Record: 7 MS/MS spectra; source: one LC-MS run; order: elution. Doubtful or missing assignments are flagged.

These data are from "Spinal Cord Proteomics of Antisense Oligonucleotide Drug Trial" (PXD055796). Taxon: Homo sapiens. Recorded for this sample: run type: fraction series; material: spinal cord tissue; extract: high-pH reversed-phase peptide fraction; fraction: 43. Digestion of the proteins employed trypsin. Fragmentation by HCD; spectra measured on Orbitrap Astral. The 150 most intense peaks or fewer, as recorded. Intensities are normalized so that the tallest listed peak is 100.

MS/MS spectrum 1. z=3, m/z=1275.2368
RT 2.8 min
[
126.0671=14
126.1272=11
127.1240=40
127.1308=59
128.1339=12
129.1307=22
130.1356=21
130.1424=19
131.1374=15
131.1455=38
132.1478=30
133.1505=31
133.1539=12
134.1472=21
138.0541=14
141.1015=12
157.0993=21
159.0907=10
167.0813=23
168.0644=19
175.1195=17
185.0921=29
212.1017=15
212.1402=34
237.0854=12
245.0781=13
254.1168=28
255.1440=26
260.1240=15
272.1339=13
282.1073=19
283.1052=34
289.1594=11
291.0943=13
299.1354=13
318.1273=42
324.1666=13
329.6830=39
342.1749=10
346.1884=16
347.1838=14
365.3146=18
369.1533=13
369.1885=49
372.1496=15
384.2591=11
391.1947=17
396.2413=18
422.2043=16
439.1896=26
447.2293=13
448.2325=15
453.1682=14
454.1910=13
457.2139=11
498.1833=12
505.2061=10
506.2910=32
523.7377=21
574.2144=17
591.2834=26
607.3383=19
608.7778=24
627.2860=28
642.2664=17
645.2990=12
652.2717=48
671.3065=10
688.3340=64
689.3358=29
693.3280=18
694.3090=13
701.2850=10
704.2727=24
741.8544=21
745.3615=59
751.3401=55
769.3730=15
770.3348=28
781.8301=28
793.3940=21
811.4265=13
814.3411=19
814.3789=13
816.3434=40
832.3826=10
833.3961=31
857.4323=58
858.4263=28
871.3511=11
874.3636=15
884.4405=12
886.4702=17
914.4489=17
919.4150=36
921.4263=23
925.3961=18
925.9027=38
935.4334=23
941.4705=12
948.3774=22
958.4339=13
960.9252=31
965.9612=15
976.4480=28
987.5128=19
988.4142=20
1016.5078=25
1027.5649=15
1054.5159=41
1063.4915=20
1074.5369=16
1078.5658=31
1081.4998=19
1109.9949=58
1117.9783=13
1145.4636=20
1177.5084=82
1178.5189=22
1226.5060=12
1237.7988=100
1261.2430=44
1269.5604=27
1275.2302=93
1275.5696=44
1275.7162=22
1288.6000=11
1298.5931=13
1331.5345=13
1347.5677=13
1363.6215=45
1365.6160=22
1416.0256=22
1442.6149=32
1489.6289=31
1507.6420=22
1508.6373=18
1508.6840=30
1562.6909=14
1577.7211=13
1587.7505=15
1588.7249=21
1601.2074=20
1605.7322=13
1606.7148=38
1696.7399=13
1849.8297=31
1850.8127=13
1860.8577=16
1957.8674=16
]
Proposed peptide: (+304.21)-GGSTSYGTGSETESPRN(+0.98)PSSAGSWNSGSSGPGSTGNR at M+1 (0.85)
Explained intensity: 38%
Order taken from the database: G1-S3, S5-Y6, T8-E11, T12-S14, P15-N17, P18-A21, G22-S23, G32-S33
Peak identities: y1 (175.12) | y2 (289.16) | y3 (346.19) | y4 (447.23) | y6 (591.28) | y7 (688.33) | y8 (745.36) | y9 (832.38) | y10 (919.42) | y11 (976.45) | y12 (1063.49) | y13 (1177.51) | y14 (1363.62) | y16 (1507.64) | y20 (1849.83) | y20²⁺ (925.40) | b3 (506.29) | b4 (607.34) | b6 (857.43) | b7 (914.45) | b11 (1288.60) | b14 (1605.73) | y2-NH3 (272.13) | y7-NH3 (671.31) | y9-H2O (814.38) | y11-H2O (958.43) | y12-NH3²⁺ (523.74) | y16-H2O (1489.63) | b9-H2O (1054.52) | b16-NH3²⁺ (921.43) | a14 (1577.72) | internal-GPG (212.10) | internal-SGPG (299.14) | internal-PRN(+0.98) (369.19) | immonium W (159.09) | tag reporter (126.13) | tag reporter (127.12) | tag reporter (127.13) | tag reporter (128.13) | tag reporter (129.13) | tag reporter (130.14) | tag reporter (130.14) | tag reporter (131.14) | tag reporter (131.15) | tag reporter (132.15) | tag reporter (133.15) | tag reporter (133.15) | tag reporter (134.15) | y7 isotope (689.34) | y20²⁺ isotope (925.90) | y13 isotope (1178.52) | y16 isotope (1508.64)

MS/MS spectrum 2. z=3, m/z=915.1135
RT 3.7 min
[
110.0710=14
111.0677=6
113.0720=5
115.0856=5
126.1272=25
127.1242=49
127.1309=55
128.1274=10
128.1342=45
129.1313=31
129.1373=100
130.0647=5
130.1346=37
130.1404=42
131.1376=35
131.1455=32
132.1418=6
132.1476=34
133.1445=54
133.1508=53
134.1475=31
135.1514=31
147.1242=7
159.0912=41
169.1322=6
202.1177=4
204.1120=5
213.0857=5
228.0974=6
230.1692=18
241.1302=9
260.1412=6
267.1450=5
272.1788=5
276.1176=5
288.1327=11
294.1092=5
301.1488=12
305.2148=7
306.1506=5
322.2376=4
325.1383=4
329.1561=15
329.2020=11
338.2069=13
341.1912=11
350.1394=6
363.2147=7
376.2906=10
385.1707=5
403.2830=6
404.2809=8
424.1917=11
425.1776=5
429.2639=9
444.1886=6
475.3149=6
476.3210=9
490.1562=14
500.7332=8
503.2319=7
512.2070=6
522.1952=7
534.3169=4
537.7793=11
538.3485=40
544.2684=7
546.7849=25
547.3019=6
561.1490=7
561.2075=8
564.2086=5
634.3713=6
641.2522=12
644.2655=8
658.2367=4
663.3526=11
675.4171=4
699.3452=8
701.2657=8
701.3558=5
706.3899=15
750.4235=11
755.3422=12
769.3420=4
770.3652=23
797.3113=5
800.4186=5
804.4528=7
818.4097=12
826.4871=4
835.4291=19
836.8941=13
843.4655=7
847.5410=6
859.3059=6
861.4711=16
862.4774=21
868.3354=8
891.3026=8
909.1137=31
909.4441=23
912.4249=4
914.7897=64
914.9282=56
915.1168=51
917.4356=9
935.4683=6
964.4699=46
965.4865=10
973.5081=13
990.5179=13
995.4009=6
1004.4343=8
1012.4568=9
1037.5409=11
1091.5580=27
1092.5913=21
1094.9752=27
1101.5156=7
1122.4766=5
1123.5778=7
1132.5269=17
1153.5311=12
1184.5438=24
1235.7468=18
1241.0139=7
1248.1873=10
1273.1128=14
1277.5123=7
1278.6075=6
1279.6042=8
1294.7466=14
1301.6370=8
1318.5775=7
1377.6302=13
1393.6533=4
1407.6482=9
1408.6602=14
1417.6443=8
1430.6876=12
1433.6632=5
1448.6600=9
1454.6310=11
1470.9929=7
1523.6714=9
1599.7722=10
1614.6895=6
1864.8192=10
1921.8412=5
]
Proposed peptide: (+304.21)-VAC(+57.02)AEEWQ(+0.98)ESRTEGEHSK(+304.21) at M+1 (0.60); alternatively (+304.21)-VAC(+57.02)AEEWQESRTEGEHSK(+304.21) at M+2 (0.25)
Peak identities, assuming the first: y2 (538.35) | y3 (675.42) | y3²⁺ (338.21) | y4 (804.45) | y5 (861.47) | y6 (990.52) | y7 (1091.56) | b1 (404.28) | b2 (475.31) | b4 (706.39) | b5 (835.43) | b6 (964.47) | b8 (1279.60) | b9 (1408.66) | y3-H2O²⁺ (329.20) | y5-H2O (843.47) | y6-NH3 (973.51) | y7-NH3²⁺ (537.78) | b7-H2O (1132.53) | b13-NH3 (1864.82) | b14-NH3 (1921.84) | a1 (376.29) | precursor-NH3³⁺ (909.11) | internal-C(+57.02)AEE (490.16) | immonium H (110.07) | immonium W (159.09) | whole tag (305.21) | tag reporter (126.13) | tag reporter (127.12) | tag reporter (127.13) | tag reporter (128.13) | tag reporter (128.13) | tag reporter (129.13) | tag reporter (129.14) | tag reporter (130.13) | tag reporter (130.14) | tag reporter (131.14) | tag reporter (131.15) | tag reporter (132.14) | tag reporter (132.15) | tag reporter (133.14) | tag reporter (133.15) | tag reporter (134.15) | tag reporter (135.15) | y5 isotope (862.48) | precursor-NH3³⁺ isotope (909.44)

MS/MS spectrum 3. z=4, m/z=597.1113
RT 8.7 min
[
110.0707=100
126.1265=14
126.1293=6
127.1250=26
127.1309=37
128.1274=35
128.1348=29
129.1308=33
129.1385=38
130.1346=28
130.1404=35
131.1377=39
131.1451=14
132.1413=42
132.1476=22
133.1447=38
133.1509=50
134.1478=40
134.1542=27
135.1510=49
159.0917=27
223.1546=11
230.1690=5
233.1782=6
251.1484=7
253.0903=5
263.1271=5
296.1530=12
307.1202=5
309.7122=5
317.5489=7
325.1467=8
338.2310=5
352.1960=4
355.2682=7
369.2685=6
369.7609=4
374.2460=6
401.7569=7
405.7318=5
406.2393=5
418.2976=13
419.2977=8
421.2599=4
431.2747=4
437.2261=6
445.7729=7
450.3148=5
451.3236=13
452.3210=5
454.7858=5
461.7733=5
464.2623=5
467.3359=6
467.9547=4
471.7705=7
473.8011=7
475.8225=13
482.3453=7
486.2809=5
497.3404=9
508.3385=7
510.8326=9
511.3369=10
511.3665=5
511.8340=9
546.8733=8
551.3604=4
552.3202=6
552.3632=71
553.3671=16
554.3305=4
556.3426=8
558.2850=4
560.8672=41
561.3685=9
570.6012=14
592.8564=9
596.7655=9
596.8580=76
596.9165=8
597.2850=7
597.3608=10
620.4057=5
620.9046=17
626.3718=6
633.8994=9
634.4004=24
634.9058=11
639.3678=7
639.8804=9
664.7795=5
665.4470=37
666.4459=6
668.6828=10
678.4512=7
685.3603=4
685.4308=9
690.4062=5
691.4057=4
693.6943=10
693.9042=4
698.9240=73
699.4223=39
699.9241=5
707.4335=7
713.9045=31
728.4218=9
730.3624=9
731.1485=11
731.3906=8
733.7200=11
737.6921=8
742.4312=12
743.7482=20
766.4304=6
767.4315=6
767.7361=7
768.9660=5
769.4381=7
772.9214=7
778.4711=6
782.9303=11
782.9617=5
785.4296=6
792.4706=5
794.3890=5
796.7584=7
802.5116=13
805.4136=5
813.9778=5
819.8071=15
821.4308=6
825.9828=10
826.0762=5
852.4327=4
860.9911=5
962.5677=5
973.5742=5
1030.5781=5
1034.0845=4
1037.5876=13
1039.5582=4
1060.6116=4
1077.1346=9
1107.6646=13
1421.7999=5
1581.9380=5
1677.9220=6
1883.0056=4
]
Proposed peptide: (+304.21)-K(+304.21)VNAVFEWHITK(+304.21) at M+1 (0.99)
Explained intensity: 63%
Order taken from the database: V2-N3
Peak identities: y1 (451.32) | y2 (552.36) | y3 (665.45) | y4 (802.51) | y4²⁺ (401.76) | b1²⁺ (369.27) | b3²⁺ (475.82) | b4²⁺ (511.34) | b5²⁺ (560.87) | b6²⁺ (634.40) | b7²⁺ (698.92) | y5-NH3²⁺ (486.28) | y10-NH3²⁺ (766.43) | b7-NH3²⁺ (690.41) | b8-H2O²⁺ (782.96) | precursor⁴⁺ (596.86) | internal-HI-CO (223.15) | internal-HI (251.15) | internal-HIT (352.20) | internal-WHI (437.23) | immonium H (110.07) | immonium W (159.09) | tag reporter (126.13) | tag reporter (126.13) | tag reporter (127.13) | tag reporter (127.13) | tag reporter (128.13) | tag reporter (128.13) | tag reporter (129.13) | tag reporter (129.14) | tag reporter (130.13) | tag reporter (130.14) | tag reporter (131.14) | tag reporter (131.15) | tag reporter (132.14) | tag reporter (132.15) | tag reporter (133.14) | tag reporter (133.15) | tag reporter (134.15) | tag reporter (134.15) | tag reporter (135.15) | b4²⁺ isotope (511.83) | y2 isotope (553.37) | b5²⁺ isotope (561.37) | b6²⁺ isotope (634.91) | y3 isotope (666.45) | b7²⁺ isotope (699.42) | b7²⁺ 2nd isotope (699.92)

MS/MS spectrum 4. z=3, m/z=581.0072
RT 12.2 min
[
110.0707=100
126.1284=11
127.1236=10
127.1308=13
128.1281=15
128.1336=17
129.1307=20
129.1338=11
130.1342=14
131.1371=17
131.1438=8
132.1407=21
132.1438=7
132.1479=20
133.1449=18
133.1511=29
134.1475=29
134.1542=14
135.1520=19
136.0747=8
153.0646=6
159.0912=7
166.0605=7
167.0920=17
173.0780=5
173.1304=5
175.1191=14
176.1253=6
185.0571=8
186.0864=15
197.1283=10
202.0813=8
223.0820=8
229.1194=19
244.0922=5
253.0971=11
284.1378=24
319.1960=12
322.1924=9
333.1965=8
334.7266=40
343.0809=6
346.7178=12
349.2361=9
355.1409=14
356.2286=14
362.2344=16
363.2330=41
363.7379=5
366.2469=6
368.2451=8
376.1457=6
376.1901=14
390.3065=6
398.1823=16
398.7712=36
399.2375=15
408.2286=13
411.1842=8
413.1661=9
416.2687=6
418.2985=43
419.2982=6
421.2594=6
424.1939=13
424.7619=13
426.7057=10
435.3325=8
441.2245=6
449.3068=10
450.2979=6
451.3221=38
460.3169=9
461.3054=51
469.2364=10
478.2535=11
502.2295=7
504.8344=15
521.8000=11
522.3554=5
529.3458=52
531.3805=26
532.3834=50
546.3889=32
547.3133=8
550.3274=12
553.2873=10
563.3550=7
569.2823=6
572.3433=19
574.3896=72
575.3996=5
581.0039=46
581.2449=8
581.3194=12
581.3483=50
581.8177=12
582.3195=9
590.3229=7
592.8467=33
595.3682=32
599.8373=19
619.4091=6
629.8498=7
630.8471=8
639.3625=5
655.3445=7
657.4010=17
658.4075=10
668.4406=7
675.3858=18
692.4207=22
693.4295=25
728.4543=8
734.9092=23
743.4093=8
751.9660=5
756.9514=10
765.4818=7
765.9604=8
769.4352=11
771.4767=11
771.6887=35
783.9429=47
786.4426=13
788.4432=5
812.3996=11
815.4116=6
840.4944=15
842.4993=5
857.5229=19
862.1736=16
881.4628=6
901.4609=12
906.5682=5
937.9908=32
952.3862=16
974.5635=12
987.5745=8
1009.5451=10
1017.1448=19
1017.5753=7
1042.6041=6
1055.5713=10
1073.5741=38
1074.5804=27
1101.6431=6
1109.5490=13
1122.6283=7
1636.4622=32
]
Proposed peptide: (+304.21)-LLHGVMEQLGIAR (0.99)
Precursor error: -2.5 ppm
Explained intensity: 37%
Order taken from the database: V5-M6, G10-A12
Peak identities: y1 (175.12) | y4 (416.27) | y5 (529.35) | y6 (657.40) | y7 (786.44) | y10 (1073.57) | b1 (418.30) | b2 (531.38) | b3 (668.44) | b3²⁺ (334.73) | b4²⁺ (363.23) | b12²⁺ (783.94) | y4-NH3 (399.24) | y10-H2O (1055.57) | a1 (390.31) | precursor³⁺ (581.00) | internal-MEQL (502.23) | immonium H (110.07) | tag reporter (126.13) | tag reporter (127.12) | tag reporter (127.13) | tag reporter (128.13) | tag reporter (128.13) | tag reporter (129.13) | tag reporter (129.13) | tag reporter (130.13) | tag reporter (131.14) | tag reporter (131.14) | tag reporter (132.14) | tag reporter (132.14) | tag reporter (132.15) | tag reporter (133.14) | tag reporter (133.15) | tag reporter (134.15) | tag reporter (134.15) | tag reporter (135.15) | b4²⁺ isotope (363.74) | b1 isotope (419.30) | y6 isotope (658.41) | y10 isotope (1074.58)

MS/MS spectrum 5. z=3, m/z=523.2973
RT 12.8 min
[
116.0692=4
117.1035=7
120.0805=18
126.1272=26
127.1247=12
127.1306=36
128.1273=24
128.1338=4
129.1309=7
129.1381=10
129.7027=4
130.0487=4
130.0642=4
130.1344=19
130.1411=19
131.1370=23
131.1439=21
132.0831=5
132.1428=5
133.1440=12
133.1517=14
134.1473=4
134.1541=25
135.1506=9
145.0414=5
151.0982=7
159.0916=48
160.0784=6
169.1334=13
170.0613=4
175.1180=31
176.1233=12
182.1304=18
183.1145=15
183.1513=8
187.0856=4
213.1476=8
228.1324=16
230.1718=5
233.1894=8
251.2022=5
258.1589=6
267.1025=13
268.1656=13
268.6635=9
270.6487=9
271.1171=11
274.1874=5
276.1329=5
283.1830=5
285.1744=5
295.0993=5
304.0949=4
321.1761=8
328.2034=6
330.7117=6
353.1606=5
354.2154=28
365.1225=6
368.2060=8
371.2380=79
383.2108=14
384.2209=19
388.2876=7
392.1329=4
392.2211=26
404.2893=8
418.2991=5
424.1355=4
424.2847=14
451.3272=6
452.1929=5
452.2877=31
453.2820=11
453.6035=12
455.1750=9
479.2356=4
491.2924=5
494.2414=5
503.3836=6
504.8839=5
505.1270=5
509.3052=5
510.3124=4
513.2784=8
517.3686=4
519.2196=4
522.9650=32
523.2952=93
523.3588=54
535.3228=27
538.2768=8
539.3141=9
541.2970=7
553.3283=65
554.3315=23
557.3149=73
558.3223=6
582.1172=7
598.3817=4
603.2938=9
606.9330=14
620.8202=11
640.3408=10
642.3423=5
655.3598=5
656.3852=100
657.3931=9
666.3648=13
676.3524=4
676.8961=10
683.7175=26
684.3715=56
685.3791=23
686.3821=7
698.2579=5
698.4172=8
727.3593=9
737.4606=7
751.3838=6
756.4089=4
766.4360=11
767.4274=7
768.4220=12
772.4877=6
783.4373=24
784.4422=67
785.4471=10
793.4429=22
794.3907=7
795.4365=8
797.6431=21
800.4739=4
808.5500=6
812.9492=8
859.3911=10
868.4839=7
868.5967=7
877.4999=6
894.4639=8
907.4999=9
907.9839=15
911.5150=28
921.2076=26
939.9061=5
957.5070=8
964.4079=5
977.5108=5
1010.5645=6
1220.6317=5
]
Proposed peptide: (+304.21)-FTMVQVWPVR at M+1 (0.99)
Explained intensity: 57%
Order taken from the database: none
Peak identities: y1 (175.12) | y2 (274.19) | y3 (371.24) | y4 (557.31) | y5 (656.39) | y6 (784.44) | b1 (452.29) | b2 (553.33) | b3 (684.37) | b4 (783.44) | b6 (1010.56) | y3-NH3 (354.22) | y4-NH3²⁺ (270.65) | y6-NH3 (767.43) | b2-H2O (535.32) | b3-H2O (666.36) | b5-NH3 (894.46) | a1 (424.28) | precursor³⁺ (522.97) | internal-VQ (228.13) | internal-VQVW (513.28) | immonium F (120.08) | immonium W (159.09) | tag reporter (126.13) | tag reporter (127.12) | tag reporter (127.13) | tag reporter (128.13) | tag reporter (128.13) | tag reporter (129.13) | tag reporter (129.14) | tag reporter (130.13) | tag reporter (130.14) | tag reporter (131.14) | tag reporter (131.14) | tag reporter (132.14) | tag reporter (133.14) | tag reporter (133.15) | tag reporter (134.15) | tag reporter (134.15) | tag reporter (135.15) | precursor³⁺ isotope (523.30) | b2 isotope (554.33) | y4 isotope (558.32) | y5 isotope (657.39) | b3 isotope (685.38) | b3 2nd isotope (686.38) | y6 isotope (785.45)

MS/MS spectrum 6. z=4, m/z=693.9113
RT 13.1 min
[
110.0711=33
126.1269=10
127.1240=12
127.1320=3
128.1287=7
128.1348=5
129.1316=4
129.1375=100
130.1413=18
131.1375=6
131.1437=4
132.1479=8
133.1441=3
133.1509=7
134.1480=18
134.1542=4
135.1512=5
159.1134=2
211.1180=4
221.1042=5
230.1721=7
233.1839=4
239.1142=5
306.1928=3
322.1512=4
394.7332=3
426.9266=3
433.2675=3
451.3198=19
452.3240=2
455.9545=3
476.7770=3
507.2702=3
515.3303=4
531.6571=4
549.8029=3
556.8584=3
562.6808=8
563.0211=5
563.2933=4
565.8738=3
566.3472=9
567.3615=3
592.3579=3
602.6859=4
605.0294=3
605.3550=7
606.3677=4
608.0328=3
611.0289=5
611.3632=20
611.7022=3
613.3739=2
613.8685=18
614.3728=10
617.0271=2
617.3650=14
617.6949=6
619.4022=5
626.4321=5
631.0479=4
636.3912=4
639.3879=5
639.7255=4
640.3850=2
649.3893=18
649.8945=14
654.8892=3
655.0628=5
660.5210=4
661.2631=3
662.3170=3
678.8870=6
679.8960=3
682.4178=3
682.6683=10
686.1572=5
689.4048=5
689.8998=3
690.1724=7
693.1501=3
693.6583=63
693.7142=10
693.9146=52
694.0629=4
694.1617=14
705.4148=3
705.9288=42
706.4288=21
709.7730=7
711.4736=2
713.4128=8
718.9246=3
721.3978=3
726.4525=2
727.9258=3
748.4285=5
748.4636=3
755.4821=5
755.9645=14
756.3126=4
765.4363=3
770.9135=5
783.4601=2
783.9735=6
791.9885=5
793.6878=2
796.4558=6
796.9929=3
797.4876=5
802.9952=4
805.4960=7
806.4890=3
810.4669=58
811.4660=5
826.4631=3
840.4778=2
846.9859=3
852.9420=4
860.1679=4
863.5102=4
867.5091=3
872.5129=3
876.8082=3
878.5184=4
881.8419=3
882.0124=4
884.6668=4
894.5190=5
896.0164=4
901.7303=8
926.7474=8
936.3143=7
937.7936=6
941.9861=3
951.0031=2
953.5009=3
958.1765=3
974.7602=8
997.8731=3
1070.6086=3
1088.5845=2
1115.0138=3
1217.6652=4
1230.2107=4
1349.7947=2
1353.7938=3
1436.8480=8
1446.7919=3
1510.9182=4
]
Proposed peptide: (+304.21)-K(+304.21)FNLDALVTHTLPFDK(+304.21) at M+1 (0.99)
Explained intensity: 58%
Order taken from the database: K1-D5, V8-T11
Peak identities: y1 (451.32) | y2 (566.35) | y3 (713.41) | y4 (810.47) | b5²⁺ (613.87) | b6²⁺ (649.39) | b7²⁺ (705.93) | b11³⁺ (617.03) | b5-NH3²⁺ (605.36) | b9-H2O²⁺ (796.99) | b9-NH3²⁺ (797.49) | precursor-NH3⁴⁺ (689.40) | precursor⁴⁺ (693.66) | immonium H (110.07) | tag reporter (126.13) | tag reporter (127.12) | tag reporter (127.13) | tag reporter (128.13) | tag reporter (128.13) | tag reporter (129.13) | tag reporter (129.14) | tag reporter (130.14) | tag reporter (131.14) | tag reporter (131.14) | tag reporter (132.15) | tag reporter (133.14) | tag reporter (133.15) | tag reporter (134.15) | tag reporter (134.15) | tag reporter (135.15) | y1 isotope (452.32) | b5²⁺ isotope (614.37) | b11³⁺ isotope (617.37) | b11³⁺ 2nd isotope (617.69) | b6²⁺ isotope (649.89) | precursor⁴⁺ isotope (693.91) | precursor⁴⁺ 2nd isotope (694.16) | b7²⁺ isotope (706.43) | y4 isotope (811.47)

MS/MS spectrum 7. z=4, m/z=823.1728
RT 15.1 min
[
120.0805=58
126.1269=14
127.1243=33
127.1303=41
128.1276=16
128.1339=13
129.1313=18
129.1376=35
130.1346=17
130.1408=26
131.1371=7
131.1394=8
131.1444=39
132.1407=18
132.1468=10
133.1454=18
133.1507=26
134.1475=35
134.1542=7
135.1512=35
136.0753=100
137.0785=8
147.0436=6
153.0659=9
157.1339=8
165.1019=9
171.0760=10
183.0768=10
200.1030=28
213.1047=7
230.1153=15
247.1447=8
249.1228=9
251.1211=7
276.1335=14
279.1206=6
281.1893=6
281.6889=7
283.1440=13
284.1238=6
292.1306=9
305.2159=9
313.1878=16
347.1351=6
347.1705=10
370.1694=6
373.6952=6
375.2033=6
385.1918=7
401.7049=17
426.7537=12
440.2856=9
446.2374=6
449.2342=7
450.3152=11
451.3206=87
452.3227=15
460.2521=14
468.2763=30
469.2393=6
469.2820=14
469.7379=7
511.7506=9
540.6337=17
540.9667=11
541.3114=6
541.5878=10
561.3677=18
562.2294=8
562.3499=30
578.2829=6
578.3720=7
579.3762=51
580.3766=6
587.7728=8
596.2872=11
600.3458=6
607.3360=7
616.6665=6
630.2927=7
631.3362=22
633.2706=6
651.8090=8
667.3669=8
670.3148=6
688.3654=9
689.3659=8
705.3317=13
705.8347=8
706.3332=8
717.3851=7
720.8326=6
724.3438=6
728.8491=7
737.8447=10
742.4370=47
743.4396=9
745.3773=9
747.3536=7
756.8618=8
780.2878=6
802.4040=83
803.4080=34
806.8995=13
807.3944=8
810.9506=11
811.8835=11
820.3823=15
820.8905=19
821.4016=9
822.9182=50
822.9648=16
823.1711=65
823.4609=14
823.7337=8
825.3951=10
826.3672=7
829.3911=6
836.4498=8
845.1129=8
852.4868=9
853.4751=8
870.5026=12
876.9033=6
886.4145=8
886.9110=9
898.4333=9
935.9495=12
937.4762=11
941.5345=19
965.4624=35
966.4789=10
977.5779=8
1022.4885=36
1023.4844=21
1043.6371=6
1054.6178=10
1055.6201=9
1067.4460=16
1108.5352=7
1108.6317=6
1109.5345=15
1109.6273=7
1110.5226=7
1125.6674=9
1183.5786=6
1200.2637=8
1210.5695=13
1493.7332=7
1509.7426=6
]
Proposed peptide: (+304.21)-YYGGGYGSTQATFMVFQALAQYQK(+304.21) at M+2 (0.99)
Explained intensity: 64%
Order taken from the database: Q10-Q17
Peak identities: y1 (451.32) | y2 (579.38) | y3 (742.44) | y4 (870.50) | y5 (941.53) | y6 (1054.62) | y7 (1125.67) | b1 (468.28) | b2 (631.34) | b3 (688.37) | b4 (745.38) | b5 (802.40) | b6 (965.46) | b7 (1022.49) | b8 (1109.53) | b9 (1210.57) | y2-H2O (561.37) | y2-NH3 (562.35) | y4-H2O (852.49) | y4-NH3 (853.48) | y7-NH3 (1108.63) | a1 (440.29) | a4 (717.39) | a6 (937.48) | internal-QA (200.10) | internal-TQ (230.12) | internal-VF (247.14) | internal-TF (249.12) | internal-FQ (276.13) | internal-QY (292.13) | internal-QAL (313.19) | internal-FQA (347.17) | internal-VFQ (375.20) | internal-VFQA (446.24) | internal-FQAL (460.25) | immonium F (120.08) | immonium Y (136.08) | whole tag (305.22) | tag reporter (126.13) | tag reporter (127.12) | tag reporter (127.13) | tag reporter (128.13) | tag reporter (128.13) | tag reporter (129.13) | tag reporter (129.14) | tag reporter (130.13) | tag reporter (130.14) | tag reporter (131.14) | tag reporter (131.14) | tag reporter (131.14) | tag reporter (132.14) | tag reporter (132.15) | tag reporter (133.15) | tag reporter (133.15) | tag reporter (134.15) | tag reporter (134.15) | tag reporter (135.15) | immonium Y isotope (137.08) | y1 isotope (452.32) | b1 isotope (469.28) | y2 isotope (580.38) | b3 isotope (689.37) | y3 isotope (743.44) | b5 isotope (803.41) | b7 isotope (1023.48) | y6 isotope (1055.62) | y7-NH3 isotope (1109.63)